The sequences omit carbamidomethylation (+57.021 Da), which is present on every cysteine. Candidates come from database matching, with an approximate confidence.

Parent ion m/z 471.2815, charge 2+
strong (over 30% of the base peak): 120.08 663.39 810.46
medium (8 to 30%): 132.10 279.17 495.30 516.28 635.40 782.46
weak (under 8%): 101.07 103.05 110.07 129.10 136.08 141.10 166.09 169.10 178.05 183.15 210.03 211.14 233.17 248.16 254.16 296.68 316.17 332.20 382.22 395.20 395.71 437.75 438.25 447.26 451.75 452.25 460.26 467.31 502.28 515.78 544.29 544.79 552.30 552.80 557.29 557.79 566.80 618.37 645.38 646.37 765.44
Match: RPQLPAFL
Confidence: 99%
Calculated monoisotopic mass: 940.5494 Da; Precursor mass error: -1.0 ppm; Cleavages seen: 6 of 7; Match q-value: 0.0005; Protein: Ubiquilin-2 (UBQLN2, Q9UHD9); Protein positions: 427-434; Peptide ends: one end was not made by the enzyme; Stretches of unproven order: R1-P2
Labelled peaks: 101.07 (imm. Q) | 120.08 (imm. F) | 132.10 (y1) | 141.10 (internal-PA-28) | 169.10 (internal-PA) | 183.15 (internal-LP-28) | 211.14 (internal-LP) | 248.16 (b4^2+) | 254.16 (b2) | 279.17 (y2) | 296.68 (b5^2+) | 316.17 (internal-PAF) | 332.20 (b6^2+) | 382.22 (b3) | 447.26 (y4) | 467.31 (a4) | 495.30 (b4) | 635.40 (a6) | 645.38 (b6-18) | 646.37 (b6-17) | 663.39 (b6) | 782.46 (a7) | 810.46 (b7)

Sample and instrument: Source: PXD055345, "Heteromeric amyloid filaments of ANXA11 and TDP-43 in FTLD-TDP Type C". Derived from Homo sapiens. Sample conditions: material: prefrontal cortex, sarkosyl-insoluble filament extract; clinical group: FTLD-TDP type C; extract: sarkosyl-insoluble, chymotrypsin digest; fraction: 1. Cleavage enzyme: chymotrypsin. The instrument in this experiment was Q Exactive Plus; ions were fragmented by HCD.